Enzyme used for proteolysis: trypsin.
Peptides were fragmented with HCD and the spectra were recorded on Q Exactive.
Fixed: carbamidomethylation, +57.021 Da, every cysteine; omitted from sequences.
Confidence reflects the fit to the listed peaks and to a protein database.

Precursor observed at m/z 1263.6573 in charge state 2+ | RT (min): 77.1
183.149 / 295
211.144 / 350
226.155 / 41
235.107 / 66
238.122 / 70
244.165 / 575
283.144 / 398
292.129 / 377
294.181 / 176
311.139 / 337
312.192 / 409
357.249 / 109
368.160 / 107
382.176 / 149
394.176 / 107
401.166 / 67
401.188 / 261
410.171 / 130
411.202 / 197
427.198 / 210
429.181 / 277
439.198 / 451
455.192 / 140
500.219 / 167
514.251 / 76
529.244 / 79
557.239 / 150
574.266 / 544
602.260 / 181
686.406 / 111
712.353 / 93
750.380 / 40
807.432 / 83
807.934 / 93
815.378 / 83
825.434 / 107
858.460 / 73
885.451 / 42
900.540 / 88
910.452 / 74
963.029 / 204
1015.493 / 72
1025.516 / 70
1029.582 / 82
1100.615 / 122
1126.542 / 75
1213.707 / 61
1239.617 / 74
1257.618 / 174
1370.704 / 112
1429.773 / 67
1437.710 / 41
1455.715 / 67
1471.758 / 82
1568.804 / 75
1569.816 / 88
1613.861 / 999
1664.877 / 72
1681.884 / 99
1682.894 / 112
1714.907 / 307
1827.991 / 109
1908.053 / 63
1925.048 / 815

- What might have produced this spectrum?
  FYAGYPITPSSEIAETLSELLPK
Assignment confidence: 0.99
Close rivals: nothing close

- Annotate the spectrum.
  internal PI-28 183.149; internal PI 211.144; y2-18 226.155; internal YA 235.107; y2 244.165; a2 283.144; internal YAG 292.129; internal PIT-18 294.181; b2 311.139; internal PIT 312.192; y3 357.249; b3 382.176; internal PSSE 401.166; a4 411.202; b4 439.198; internal YAGY 455.192; internal PSSEI 514.251; a5 574.266; b5 602.260; y6 686.406; y15^2+ 807.432; y15^2+ isotope 807.934; y8 900.540; y18^2+ 963.029; y9 1029.582; y10 1100.615; y11 1213.707; y13 1429.773; y15 1613.861; y16 1714.907; y17 1827.991; y18 1925.048